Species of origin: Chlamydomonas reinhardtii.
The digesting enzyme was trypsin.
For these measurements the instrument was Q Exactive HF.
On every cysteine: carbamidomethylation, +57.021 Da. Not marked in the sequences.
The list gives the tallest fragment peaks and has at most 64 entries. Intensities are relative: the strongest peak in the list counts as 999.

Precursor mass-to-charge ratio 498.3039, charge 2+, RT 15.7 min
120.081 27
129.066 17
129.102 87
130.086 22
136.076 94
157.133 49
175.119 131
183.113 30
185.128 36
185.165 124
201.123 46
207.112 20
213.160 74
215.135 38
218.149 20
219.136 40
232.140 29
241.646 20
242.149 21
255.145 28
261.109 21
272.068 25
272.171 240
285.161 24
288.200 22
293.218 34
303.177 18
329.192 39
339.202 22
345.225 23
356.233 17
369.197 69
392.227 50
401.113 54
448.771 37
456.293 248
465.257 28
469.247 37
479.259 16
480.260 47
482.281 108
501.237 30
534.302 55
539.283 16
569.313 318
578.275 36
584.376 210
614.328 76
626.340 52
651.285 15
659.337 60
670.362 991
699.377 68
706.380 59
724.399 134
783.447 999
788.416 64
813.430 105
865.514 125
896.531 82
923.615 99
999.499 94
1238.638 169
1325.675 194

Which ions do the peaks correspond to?
- y1 +R, 175.119
- y2 +G, 232.140
- y3 +L, 345.225
- y4 +H, 482.281
- y4++, 241.646
- y5 +S, 569.313
- y5++, 285.161
- y6 +T, 670.362
- y7 +L, 783.447
- y7++, 392.227
- y8 +L, 896.531
- y8++, 448.771
- b2 +VL, 213.160
- y4-NH3, 465.257
- a2, 185.165

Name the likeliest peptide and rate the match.
VLLTSHLGR
Estimated confidence: confident, 99%

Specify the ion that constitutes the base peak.
Ion: y7. m/z: 783.447. Corresponds to the last 7 residues (LTSHLGR), charge 1+.